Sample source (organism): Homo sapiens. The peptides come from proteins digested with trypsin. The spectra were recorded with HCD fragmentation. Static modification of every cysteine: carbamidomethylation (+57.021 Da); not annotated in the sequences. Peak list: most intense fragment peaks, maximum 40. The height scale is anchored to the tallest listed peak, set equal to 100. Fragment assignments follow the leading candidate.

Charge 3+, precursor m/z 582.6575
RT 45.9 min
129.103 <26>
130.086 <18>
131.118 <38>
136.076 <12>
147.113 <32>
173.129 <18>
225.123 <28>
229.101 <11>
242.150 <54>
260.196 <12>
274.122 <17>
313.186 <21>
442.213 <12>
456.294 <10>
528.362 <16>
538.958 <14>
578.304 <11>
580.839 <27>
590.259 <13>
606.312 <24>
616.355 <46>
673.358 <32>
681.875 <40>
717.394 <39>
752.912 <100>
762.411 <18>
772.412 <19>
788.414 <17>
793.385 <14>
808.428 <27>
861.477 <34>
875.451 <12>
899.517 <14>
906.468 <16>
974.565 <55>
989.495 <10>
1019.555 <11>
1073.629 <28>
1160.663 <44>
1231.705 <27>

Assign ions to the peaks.
y1 (147.113), y6 (606.312), y7 (762.411), y8 (861.477), y9 (974.565), y10 (1073.629), y11 (1160.663), y11++ (580.839), y12 (1231.705), y12++ (616.355), y13++ (681.875), y14++ (717.394), y15++ (752.912), b2 (242.150), b3 (313.186), b8 (772.412), y1-H2O (129.103), y1-NH3 (130.086), y13-NH3++ (673.358), y16-NH3++ (808.428), b2-NH3 (225.123), internal AAM (274.122)

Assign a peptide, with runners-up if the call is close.
LQAAMASVIVRPSSSTK [near certain]

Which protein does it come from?
Probable JmjC domain-containing histone demethylation protein 2C (JMJD1C, Q15652), residues 1298 to 1314.

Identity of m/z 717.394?
The peak at m/z 717.394 is y14++: the last 14 residues (AMASVIVRPSSSTK), charge 2+.

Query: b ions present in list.
b2, b3 and b8.

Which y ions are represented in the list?
y1, y6, y7, y8, y9, y10, y11, y12, y13, y14 and y15.